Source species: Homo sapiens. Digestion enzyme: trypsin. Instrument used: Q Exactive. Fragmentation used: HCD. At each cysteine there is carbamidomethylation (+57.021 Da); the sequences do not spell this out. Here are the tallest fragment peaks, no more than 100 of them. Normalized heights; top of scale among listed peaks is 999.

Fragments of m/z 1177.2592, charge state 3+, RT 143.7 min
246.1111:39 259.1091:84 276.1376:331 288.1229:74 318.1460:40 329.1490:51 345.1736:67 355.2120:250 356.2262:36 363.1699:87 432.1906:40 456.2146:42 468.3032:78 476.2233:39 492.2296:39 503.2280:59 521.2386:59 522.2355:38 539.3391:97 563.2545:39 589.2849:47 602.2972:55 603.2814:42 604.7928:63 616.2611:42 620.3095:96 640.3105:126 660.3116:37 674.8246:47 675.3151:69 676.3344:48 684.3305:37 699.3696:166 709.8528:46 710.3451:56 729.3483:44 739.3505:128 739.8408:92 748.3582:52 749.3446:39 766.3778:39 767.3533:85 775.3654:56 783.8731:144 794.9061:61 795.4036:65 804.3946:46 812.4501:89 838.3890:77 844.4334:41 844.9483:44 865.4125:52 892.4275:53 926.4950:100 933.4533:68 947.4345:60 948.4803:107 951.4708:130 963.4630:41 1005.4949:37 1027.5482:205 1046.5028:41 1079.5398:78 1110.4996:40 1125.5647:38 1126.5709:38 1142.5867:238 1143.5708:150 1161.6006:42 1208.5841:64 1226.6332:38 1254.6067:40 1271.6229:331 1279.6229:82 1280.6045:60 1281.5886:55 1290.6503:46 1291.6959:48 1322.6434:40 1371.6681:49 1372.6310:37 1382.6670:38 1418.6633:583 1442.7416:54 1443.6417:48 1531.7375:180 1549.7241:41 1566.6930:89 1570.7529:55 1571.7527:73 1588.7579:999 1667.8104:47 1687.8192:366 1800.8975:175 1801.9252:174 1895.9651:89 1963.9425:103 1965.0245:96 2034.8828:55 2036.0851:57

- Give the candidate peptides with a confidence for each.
  FQSSAVM(+15.99)ALQEASEAYLVGLFEDTNLCAIHAK - 99%

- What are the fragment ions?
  [(246.1111, "int. SSA"), (259.1091, "b(2)-NH3"), (276.1376, "b(2)"), (288.1229, "int. EAS"), (329.1490, "int. QEA"), (355.2120, "y(3)"), (363.1699, "b(3)"), (432.1906, "b(4)-H2O"), (468.3032, "y(4)"), (503.2280, "b(5)-H2O"), (521.2386, "b(5)"), (539.3391, "y(5)"), (602.2972, "b(6)-H2O"), (603.2814, "b(6)-NH3"), (620.3095, "b(6)"), (699.3696, "y(6)"), (709.8528, "y(12)²⁺"), (739.3505, "a(7)"), (749.3446, "b(7)-H2O"), (766.3778, "y(13)²⁺"), (767.3533, "b(7)"), (794.9061, "y(14)²⁺"), (795.4036, "y(7)-NH3"), (812.4501, "y(7)"), (838.3890, "b(8)"), (844.4334, "y(15)²⁺"), (926.4950, "y(8)"), (933.4533, "b(9)-H2O"), (951.4708, "b(9)"), (1027.5482, "y(9)"), (1079.5398, "b(10)"), (1125.5647, "y(10)-NH3"), (1126.5709, "y(10)-NH3+i"), (1142.5867, "y(10)"), (1161.6006, "y(21)²⁺"), (1208.5841, "b(11)"), (1254.6067, "y(11)-NH3"), (1271.6229, "y(11)"), (1279.6229, "b(12)"), (1281.5886, "y(23)-NH3²⁺"), (1418.6633, "y(12)"), (1531.7375, "y(13)"), (1549.7241, "b(15)-NH3"), (1566.6930, "b(15)"), (1570.7529, "y(14)-H2O"), (1571.7527, "y(14)-NH3"), (1588.7579, "y(14)"), (1687.8192, "y(15)"), (1800.8975, "y(16)")]

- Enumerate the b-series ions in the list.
  b2, b3, b5, b6, b7, b8, b9, b10, b11, b12 and b15.

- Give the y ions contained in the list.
  y3, y4, y5, y6, y7, y8, y9, y10, y11, y12, y13, y14, y15, y16 and y21.

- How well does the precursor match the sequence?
  Error +18.5 ppm vs. calculated m/z 1177.2374.